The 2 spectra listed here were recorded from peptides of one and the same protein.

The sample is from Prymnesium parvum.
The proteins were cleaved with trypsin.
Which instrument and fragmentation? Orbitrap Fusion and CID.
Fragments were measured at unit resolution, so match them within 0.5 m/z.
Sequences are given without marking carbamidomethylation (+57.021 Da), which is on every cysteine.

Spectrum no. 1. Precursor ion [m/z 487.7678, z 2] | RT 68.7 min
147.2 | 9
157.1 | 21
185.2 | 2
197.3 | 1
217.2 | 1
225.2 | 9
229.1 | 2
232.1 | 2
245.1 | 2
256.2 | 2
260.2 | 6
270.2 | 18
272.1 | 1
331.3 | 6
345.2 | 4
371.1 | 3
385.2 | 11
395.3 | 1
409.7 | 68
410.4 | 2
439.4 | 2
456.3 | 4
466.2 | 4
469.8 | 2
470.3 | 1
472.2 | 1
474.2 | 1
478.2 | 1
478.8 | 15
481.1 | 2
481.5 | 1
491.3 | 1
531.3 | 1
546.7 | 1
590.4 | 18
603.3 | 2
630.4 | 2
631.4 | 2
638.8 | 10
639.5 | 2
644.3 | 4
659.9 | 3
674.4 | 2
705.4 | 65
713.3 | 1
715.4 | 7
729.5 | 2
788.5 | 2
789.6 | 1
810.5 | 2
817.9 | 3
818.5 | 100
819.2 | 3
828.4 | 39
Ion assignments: y1 +K at 147.2, y2 +I at 260.2, y3 +A at 331.3, y5 +VC at 590.4, y6 +D at 705.4, y7 +L at 818.5, y7^2 at 409.7, b2 +GV at 157.1, b3 +L at 270.2, b4 +D at 385.2, b6 +VC at 644.3, b7 +A at 715.4, b8 +I at 828.4, b5-H2O at 466.2, a5 at 456.3, parent-H2O^2 at 478.8
Proposed peptide: GVLDVCAIK (confidence 0.99)

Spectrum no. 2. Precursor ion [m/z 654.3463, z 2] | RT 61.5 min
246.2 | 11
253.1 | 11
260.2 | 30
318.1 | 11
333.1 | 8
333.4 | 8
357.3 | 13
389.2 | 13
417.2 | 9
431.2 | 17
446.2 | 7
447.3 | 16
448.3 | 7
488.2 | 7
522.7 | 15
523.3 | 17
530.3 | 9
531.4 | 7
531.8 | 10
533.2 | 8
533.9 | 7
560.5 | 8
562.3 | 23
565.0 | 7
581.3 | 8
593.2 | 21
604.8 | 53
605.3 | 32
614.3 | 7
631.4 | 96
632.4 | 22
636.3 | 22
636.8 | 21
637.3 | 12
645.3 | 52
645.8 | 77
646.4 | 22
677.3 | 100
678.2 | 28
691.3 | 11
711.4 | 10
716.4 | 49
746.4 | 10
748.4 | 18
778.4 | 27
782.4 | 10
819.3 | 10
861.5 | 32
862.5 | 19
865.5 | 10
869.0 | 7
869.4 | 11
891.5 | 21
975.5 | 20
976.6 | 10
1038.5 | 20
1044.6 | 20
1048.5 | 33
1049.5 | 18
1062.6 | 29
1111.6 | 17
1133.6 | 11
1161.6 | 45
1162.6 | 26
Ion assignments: y2 +VK at 246.2, y3 +S at 333.4, y4 +N at 447.3, y5 +L at 560.5, y6 +A at 631.4, y7 +D at 746.4, y9 +YE at 1038.5, b4 at 562.3, b5 +D at 677.3, b6 +A at 748.4, b7 +L at 861.5, b8 +N at 975.5, b9 +S at 1062.6, b10 +V at 1161.6, b10^2 at 581.3, y6-NH3 at 614.3, b2-NH3 at 253.1, b9-H2O at 1044.6, parent-H2O^2 at 645.3, y6 isotope at 632.4, b5 isotope at 678.2, b7 isotope at 862.5, b8 isotope at 976.6, b10 isotope at 1162.6
Proposed peptide: LRYEDALNSVK (confidence 0.99)

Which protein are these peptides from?
Uncharacterized protein (AB1Y20_020727, A0AB34JUF9).

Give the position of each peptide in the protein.
GVLDVCAIK (293-301), LRYEDALNSVK (418-428).

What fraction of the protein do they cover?
20 of 592 residues (3%).